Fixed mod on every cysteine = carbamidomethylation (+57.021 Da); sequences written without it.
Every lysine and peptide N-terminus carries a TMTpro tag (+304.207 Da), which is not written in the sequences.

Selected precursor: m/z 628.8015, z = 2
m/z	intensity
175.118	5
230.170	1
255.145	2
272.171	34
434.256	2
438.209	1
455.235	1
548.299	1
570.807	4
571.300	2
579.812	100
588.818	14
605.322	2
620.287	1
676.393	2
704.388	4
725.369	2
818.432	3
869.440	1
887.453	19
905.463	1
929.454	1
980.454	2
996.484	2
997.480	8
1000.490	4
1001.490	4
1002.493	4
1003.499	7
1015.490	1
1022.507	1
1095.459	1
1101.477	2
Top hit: ENGVNS[Phospho]PR
Est. probability: 99%
Modified residues: phosphorylation on S6
Elemental formula: C42[13C]7H83N14[15N]2O20P
Bond coverage: 7 of 7
Protein match: Apoptosis-stimulating of p53 protein 2 (TP53BP2, Q13625)
Protein's organism: Homo sapiens
Measured neutral mass: 1255.588 Da
Order not shown by the fragments: none
Labelled peaks: 175.12 y1, 272.17 y2, 434.26 b1, 548.30 b2, 605.32 b3, 704.39 b4, 818.43 b5, 255.15 y2-NH3, 455.24 y4-H3PO4, 725.37 y7-H3PO4, 887.45 b6-H3PO4, 676.39 a4, 579.81 p-H3PO4(2+), 620.29 p-NH3(2+)

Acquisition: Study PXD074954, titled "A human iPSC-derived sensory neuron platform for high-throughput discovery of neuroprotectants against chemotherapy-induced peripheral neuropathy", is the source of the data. Origin (species): Homo sapiens. Proteolytic enzyme: trypsin. How were the spectra acquired? On Orbitrap Ascend, using HCD.